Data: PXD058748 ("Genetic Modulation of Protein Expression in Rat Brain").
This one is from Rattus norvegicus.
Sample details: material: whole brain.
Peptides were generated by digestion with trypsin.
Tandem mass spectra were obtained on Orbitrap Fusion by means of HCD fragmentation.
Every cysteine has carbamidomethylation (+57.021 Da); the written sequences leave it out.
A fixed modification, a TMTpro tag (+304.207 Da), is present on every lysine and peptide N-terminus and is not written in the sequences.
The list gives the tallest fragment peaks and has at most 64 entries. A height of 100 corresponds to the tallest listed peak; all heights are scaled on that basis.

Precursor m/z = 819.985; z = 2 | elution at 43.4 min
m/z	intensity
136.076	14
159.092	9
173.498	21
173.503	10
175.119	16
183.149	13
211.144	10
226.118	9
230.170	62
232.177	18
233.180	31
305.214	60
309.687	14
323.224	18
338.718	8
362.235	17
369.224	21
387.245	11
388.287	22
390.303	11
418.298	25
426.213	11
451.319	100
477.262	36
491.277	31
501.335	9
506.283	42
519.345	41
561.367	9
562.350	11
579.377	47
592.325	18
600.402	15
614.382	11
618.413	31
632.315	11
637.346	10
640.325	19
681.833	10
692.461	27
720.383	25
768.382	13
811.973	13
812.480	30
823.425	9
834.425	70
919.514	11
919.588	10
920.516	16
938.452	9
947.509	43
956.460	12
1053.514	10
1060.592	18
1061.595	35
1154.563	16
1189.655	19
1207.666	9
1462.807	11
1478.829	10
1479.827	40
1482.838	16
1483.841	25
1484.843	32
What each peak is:
305.214,intact tag
362.235,b1
451.319,y1
491.277,b2
561.367,y2-18
562.350,y2-17
579.377,y2
592.325,b3
692.461,y3
720.383,b4
834.425,b5
919.514,a6
919.588,y5
947.509,b6
1060.592,b7
Possible peptides:
* GETQNILQK [almost certain]
Modifications: only the fixed ones | Matched intensity: 35% | Source protein: Plasma kallikrein (Klkb1, P14272) | Species: Rattus norvegicus